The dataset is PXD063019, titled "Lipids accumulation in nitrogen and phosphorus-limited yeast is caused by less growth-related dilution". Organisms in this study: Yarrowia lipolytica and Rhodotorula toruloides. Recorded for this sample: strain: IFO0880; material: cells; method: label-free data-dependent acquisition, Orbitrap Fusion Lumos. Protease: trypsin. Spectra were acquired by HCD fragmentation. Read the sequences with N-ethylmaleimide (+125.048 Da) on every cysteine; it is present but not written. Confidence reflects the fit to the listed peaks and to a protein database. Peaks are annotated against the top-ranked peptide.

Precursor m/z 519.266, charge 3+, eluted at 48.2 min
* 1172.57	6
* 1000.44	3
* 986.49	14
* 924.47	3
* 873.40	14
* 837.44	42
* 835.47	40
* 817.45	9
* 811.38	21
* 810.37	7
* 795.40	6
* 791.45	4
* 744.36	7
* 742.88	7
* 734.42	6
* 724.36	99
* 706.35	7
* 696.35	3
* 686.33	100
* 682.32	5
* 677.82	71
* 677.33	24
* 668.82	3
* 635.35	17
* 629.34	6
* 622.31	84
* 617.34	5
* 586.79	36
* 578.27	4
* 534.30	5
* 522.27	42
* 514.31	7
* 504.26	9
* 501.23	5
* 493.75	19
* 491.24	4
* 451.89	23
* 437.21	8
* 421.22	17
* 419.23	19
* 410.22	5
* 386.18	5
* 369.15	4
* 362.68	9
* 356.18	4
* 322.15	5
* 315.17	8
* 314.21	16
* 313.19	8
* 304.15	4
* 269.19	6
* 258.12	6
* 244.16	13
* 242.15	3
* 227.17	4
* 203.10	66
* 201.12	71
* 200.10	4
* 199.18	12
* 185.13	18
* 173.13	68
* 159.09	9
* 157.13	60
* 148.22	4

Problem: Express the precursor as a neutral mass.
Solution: 1554.776 Da, which is the difference m/z − 1.00728 multiplied by 3.

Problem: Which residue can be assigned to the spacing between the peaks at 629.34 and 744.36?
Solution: The peaks are 115.02 apart, matching aspartate (D) with residue mass 115.03.

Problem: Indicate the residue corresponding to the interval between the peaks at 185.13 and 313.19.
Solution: Subtraction gives 128.06, which matches the residue mass of glutamine (Q) (128.06).

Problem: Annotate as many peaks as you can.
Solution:
y2+ 244.16
y4+ 514.31
y5+ 629.34
y5++ 315.17
y6+ 744.36
y7+ 873.40
y7++ 437.21
y8+ 986.49
y8++ 493.75
y9+ 1172.57
y9++ 586.79
y10++ 622.31
y11++ 686.33
y12++ 742.88
b2+ 185.13
b3+ 313.19
y9-NH3++ 578.27
y11-H2O++ 677.33
y11-NH3++ 677.82
b7-NH3+ 795.40
a2+ 157.13
int. QA 200.10
int. LQ 242.15
int. AW 258.12
int. QAW 386.18
W immonium 159.09

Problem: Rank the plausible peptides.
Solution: ALQAWLEDDRNPK, 99%

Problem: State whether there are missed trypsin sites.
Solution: Missed cleavages: 1; C-terminal to R10.

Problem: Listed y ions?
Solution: y2, y4, y5, y6, y7, y8, y9, y10, y11 and y12.